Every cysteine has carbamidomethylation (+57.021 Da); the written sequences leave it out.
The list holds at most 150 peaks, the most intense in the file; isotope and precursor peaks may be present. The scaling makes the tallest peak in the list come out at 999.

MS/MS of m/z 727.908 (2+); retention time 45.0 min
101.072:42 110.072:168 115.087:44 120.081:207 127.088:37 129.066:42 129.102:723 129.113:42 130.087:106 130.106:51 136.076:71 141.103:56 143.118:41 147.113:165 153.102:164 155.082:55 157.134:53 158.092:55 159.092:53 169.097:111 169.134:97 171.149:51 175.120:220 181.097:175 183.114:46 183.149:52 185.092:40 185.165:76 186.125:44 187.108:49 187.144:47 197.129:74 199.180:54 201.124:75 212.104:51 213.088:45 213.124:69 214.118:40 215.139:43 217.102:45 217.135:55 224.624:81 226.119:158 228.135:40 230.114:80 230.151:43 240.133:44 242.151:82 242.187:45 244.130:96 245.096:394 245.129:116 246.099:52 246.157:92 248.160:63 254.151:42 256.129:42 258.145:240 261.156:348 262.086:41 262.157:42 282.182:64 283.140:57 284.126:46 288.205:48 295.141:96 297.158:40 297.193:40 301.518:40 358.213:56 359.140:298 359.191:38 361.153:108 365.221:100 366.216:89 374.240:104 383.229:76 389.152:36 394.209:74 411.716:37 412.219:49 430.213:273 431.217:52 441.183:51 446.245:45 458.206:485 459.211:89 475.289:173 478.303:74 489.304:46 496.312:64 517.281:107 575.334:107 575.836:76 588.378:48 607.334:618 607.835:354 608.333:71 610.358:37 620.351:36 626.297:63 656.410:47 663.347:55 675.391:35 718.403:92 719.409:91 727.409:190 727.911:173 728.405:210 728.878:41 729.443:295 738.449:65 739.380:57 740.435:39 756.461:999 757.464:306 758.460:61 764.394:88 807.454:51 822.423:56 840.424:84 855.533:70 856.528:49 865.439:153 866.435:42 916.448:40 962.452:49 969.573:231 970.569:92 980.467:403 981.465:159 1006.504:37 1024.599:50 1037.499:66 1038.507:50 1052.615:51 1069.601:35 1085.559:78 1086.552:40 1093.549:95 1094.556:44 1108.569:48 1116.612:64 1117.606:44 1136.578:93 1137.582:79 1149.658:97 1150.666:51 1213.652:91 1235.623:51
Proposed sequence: AGIPM[Oxidation]NVPALTINK 99%
Theoretical neutral mass: 1453.7963 Da
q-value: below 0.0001
Protein match: Probable acetyl-CoA acetyltransferase (OGH68_25190, A0ABY6IBR1)
Taxon: Streptomyces peucetius
Neutral mass: 1453.801 Da
Order not shown by the fragments: A1-G2, P8-A9
Peaks accounted for: 101.072 a_2, 129.066 b_2, 129.102 y_1-H2O, 130.087 y_1-NH3, 130.106 y_1-H2O 13C, 147.113 y_1, 242.151 b_3, 244.130 y_2-NH3, 261.156 y_2, 262.157 y_2 13C, 282.182 int(PAL), 359.140 int(PM[Oxidation]N), 361.153 int(M[Oxidation]NV), 374.240 y_3, 383.229 int(PALT), 458.206 int(PM[Oxidation]NV), 459.211 int(PM[Oxidation]NV) 13C, 475.289 y_4, 496.312 int(PALTI), 575.334 y_11-CH4SO++, 575.836 y_11-CH4SO++ 13C, 588.378 y_5, 607.334 y_11++, 607.835 y_11++ 13C, 608.333 y_11++ 13C2, 610.358 int(PALTIN), 626.297 int(PM[Oxidation]NVPA), 727.911 p++, 738.449 y_7-H2O, 756.461 y_7, 757.464 y_7 13C, 855.533 y_8, 969.573 y_9, 970.569 y_9 13C, 1052.615 y_10-CH4SO, 1116.612 y_10, 1117.606 y_10 13C, 1149.658 y_11-CH4SO, 1150.666 y_11-CH4SO 13C, 1213.652 y_11

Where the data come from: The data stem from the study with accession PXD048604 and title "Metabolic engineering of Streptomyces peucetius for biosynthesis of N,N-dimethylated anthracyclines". Biological source: Streptomyces peucetius subsp. caesius. The proteins were cleaved with trypsin. MS2 spectra: HCD, acquired on Q Exactive HF.